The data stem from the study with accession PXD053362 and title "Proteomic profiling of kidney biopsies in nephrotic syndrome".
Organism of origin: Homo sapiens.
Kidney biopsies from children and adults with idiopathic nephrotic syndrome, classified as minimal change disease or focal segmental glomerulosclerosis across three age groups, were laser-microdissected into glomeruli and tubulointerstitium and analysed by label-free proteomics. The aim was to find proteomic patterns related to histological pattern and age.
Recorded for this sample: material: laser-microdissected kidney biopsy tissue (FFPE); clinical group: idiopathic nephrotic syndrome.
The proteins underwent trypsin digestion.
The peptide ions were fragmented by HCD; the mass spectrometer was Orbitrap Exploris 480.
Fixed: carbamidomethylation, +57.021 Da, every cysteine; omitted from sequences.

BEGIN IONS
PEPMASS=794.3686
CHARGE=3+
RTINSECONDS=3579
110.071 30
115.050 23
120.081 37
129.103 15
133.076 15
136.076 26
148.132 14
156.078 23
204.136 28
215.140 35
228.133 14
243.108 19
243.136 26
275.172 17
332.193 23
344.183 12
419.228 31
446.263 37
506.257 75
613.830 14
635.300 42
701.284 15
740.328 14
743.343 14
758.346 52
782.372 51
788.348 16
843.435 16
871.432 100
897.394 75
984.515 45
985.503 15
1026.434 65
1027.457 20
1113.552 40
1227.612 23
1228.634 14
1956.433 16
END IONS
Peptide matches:
1) IETYHNLLEGGQEDFESSGAGK, probability 99%
Intensity explained: 81% | Bond coverage: 16 of 21 | Protein match: Keratin, type I cytoskeletal 9 (KRT9, P35527) | Taxon: Homo sapiens | Neutral mass: 2380.084 Da | Termini: one end was not made by the enzyme
Peak labels: 871.432 (b7); 897.394 (y9); 506.257 (y6); 1026.434 (y10); 758.346 (b6); 782.372 (y8); 984.515 (b8); 635.300 (y7); 1113.552 (b9); 120.081 (imm F); 215.140 (a2); 419.228 (y5); 110.071 (imm H); 204.136 (y2); 136.076 (imm Y); 243.136 (b2); 332.193 (y4); 1227.612 (b11); 115.050 (int(GG)); 243.108 (int(GGQ)); 275.172 (y3); 843.435 (a7); 129.103 (y1-H2O); 740.328 (b6-H2O); 228.133 (int(NL)); 344.183 (b3)